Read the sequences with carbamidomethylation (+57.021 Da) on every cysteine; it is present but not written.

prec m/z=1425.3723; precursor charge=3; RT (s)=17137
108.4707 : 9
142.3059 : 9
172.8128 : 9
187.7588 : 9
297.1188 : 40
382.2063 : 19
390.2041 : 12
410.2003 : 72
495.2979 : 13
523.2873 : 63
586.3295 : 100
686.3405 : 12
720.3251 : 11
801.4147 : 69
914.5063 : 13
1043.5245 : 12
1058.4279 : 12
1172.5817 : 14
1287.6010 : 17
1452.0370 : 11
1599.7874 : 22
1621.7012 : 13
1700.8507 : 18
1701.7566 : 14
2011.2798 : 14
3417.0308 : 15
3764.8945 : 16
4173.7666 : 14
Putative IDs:
* QGQIIYNWQGAQSTQDEVAASAILTAQLDEELGGTPVQSR at M+1 (uncertain)
Observed mass: 4273.095 Da (M+1 peak)
Identified fragments: y3 = 390.2041, y5 = 586.3295, y8 = 801.4147, y9 = 914.5063, y10 = 1043.5245, y11 = 1172.5817, y12 = 1287.6010, y15 = 1599.7874, y16 = 1700.8507, b3-NH3 = 297.1188, b4-NH3 = 410.2003, b5-NH3 = 523.2873, b6-NH3 = 686.3405

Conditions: The sample was taken from Homo sapiens. The sample: fraction: 08. Proteolysis was carried out with trypsin. Which fragmentation method? HCD.